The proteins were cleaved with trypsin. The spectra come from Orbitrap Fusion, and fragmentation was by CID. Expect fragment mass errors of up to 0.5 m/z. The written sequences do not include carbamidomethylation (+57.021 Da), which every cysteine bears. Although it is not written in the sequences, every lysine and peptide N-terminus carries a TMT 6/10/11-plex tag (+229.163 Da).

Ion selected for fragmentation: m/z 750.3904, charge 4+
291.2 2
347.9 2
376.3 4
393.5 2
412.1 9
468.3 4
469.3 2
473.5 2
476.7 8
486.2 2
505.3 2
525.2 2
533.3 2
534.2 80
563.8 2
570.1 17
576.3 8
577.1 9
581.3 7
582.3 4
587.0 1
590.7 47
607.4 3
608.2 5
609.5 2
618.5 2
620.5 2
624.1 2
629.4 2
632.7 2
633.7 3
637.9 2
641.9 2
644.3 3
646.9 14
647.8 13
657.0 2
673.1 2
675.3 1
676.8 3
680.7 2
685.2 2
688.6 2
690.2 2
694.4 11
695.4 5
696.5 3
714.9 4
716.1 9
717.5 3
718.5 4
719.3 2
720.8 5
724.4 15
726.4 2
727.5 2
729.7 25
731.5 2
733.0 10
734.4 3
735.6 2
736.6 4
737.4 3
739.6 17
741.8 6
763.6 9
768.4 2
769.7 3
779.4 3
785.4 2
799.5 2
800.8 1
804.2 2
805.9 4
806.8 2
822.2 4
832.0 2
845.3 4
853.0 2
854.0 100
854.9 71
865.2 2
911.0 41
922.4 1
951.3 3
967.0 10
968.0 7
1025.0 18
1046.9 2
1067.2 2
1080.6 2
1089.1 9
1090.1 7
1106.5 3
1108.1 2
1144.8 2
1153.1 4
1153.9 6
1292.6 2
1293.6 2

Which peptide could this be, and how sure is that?
THLIQEDILPYCRPTFPTSNNPR
Probability correct: 99%
Next best: none

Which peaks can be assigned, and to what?
854.0 is y14++, 534.2 is b7++, 590.7 is b8++, 1025.0 is y17++ or b15-H2O++, 570.1 is y14+++ or y5-NH3, 646.9 is b9++, 694.4 is b4, 967.0 is y16++, 412.1 is b5++, 1089.1 is y18++, 476.7 is b6++, 581.3 is b3, 468.3 is b2, 1153.1 is y19++, 785.4 is y7, 469.3 is b2 isotope